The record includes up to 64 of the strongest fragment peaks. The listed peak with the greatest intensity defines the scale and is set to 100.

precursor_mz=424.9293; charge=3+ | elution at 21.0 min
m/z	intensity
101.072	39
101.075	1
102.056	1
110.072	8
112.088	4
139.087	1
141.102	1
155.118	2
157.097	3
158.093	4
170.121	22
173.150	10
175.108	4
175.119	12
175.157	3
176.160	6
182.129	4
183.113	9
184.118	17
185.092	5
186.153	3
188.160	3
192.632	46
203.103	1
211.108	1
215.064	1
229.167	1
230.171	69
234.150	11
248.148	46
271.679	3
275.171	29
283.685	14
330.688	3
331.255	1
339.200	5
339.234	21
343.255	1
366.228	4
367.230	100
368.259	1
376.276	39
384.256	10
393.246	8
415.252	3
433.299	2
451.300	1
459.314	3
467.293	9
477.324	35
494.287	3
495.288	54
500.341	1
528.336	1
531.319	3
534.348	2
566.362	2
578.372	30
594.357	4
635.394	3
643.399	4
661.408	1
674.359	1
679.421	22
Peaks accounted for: imm(Q) at 101.072 | imm(H) at 110.072 | int TT-CO at 175.108 | b1²⁺ at 184.118 | int TT-H2O at 185.092 | int TT at 203.103 | whole tag at 230.171 | b2²⁺ at 248.148 | b4-H2O²⁺ at 339.200 | a1 at 339.234 | b1 at 367.230 | y1 at 376.276 | y2-H2O at 459.314 | a2 at 467.293 | y2 at 477.324 | b2 at 495.288 | a3 at 566.362 | y3 at 578.372 | b3 at 594.357 | y4-H2O at 661.408 | y4 at 679.421
Best match: [TMT6plex]-HQVTTTK[TMT6plex] (0.99)
Formula: C50[13C]8H99N13[15N]2O16
Calculated mass: 1271.7603 Da
Precursor mass error: +4.5 ppm
Matched intensity: 67%
Bonds covered: 6 of 6
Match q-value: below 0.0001
Protein: Titin (Ttn, A2ASS6)
Protein positions: 34396-34402
Organism: Mus musculus

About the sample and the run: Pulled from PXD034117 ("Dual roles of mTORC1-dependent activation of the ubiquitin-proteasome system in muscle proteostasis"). Origin (species): Mus musculus. Sample conditions: material: skeletal muscle. The enzyme used for digestion was trypsin. Spectrometer: Q Exactive HF.